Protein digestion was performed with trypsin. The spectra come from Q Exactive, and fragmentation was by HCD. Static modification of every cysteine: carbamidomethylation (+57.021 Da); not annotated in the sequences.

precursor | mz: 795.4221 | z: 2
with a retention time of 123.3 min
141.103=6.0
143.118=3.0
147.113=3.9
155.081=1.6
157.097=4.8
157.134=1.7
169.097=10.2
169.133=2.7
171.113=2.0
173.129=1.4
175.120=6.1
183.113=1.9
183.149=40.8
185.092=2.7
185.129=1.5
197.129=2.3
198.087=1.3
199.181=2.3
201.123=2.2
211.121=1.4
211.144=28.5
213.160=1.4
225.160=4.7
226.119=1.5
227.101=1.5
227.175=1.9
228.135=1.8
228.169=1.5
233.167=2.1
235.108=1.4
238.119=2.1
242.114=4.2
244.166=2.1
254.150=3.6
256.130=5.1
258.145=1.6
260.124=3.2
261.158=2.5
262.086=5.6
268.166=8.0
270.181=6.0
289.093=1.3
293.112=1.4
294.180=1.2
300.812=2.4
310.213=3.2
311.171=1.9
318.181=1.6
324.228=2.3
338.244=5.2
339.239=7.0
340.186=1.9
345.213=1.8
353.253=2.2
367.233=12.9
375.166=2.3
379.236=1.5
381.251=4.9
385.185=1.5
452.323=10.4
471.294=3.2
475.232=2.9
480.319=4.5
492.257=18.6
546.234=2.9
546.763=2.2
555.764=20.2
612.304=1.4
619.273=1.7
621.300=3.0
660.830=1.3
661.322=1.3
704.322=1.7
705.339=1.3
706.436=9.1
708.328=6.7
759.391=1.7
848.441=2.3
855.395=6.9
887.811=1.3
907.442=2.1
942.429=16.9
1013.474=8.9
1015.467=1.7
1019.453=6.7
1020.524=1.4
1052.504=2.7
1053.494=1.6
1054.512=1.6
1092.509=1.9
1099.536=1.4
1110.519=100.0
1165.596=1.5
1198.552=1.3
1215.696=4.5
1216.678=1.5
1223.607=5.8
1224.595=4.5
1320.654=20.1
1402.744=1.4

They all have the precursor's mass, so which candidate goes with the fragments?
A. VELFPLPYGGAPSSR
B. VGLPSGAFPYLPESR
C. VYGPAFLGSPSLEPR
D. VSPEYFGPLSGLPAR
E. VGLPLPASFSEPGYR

E.

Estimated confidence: 99%
Fragment matches:
- PA-CO internal, 141.10
- GL-CO internal, 143.12
- PG internal, 155.08
- b2+, 157.10
- PA internal, 169.10
- GL internal, 171.11
- y1+, 175.12
- LP-CO internal, 183.15
- LP internal, 211.14
- EP internal, 227.10
- SF internal, 235.11
- PAS-H2O internal, 238.12
- PAS internal, 256.13
- GLP internal, 268.17
- b3+, 270.18
- LPL internal, 324.23
- a4+, 339.24
- b4+, 367.23
- PLPA internal, 379.24
- GLPL internal, 381.25
- a5+, 452.32
- y4-NH3+, 475.23
- b5+, 480.32
- y4+, 492.26
- y10-H2O++, 546.76
- y10++, 555.76
- y11++, 612.30
- PASFSE internal, 619.27
- y5+, 621.30
- y12++, 660.83
- y6+, 708.33
- y7+, 855.40
- y8+, 942.43
- y9+, 1013.47
- y10-H2O+, 1092.51
- y10+, 1110.52
- y11+, 1223.61
- y12+, 1320.65